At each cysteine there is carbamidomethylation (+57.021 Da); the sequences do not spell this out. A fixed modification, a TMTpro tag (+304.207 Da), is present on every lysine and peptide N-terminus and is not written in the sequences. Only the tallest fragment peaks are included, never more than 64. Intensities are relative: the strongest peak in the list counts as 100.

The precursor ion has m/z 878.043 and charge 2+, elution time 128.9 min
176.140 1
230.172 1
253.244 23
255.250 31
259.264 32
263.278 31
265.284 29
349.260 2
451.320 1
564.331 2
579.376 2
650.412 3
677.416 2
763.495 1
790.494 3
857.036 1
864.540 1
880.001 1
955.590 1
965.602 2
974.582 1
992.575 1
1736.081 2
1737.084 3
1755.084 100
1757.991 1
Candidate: ATSLITTLAQK
P(correct): 0.90
PTMs: only the fixed ones; Chemical formula: C66[13C]14H141N15[15N]4O23; Theoretical neutral mass: 1754.0799 Da; Cleavages seen: 8 of 10; Neutral mass: 1754.071 Da
Assigned peaks:
451.320 y1 +K
579.376 y2 +Q
650.412 y3 +A
763.495 y4 +L
864.540 y5 +T
965.602 y6 +T
564.331 b3 +ATS
677.416 b4 +L
790.494 b5 +I
992.575 b7 +TT
974.582 b7-H2O
1755.084 prec

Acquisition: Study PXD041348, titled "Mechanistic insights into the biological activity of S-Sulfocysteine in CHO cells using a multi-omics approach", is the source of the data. Source species: Cricetulus griseus. Sample details: run type: fraction series; strain: CHO-K1 GS; material: cells; extract: tryptic peptides, high pH reversed-phase fraction; fraction: fraction 4. The protease here was trypsin. Data were collected on timsTOF Pro.